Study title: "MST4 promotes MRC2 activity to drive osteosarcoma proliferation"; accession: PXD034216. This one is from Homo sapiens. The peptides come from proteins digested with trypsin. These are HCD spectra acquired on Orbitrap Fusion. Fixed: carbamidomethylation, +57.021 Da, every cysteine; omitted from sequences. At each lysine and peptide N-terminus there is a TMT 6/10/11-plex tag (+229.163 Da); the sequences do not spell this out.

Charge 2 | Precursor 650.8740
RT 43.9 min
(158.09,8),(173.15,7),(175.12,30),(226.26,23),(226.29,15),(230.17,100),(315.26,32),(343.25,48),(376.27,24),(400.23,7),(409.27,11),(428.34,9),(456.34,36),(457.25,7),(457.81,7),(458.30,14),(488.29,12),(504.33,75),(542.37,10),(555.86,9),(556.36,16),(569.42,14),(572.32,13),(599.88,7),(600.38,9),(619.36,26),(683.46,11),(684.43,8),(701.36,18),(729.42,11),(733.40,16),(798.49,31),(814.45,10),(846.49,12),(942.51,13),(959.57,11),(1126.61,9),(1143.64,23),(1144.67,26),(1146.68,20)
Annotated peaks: 230.17 -> tag ion | 343.25 -> b1 | 315.26 -> a1 | 175.12 -> y1 | 701.36 -> b4 | 572.32 -> b3 | 942.51 -> b6 | 729.42 -> y6 | 814.45 -> b5 | 600.38 -> y5 | 158.09 -> y1-17
Suggested sequence: LNDELQALR
Chance of being right: 99%
PTMs: only the fixed ones
Mass error: -1.2 ppm
Bonds covered: 6 of 8
Protein match: Protein WWC2 (WWC2, Q6AWC2)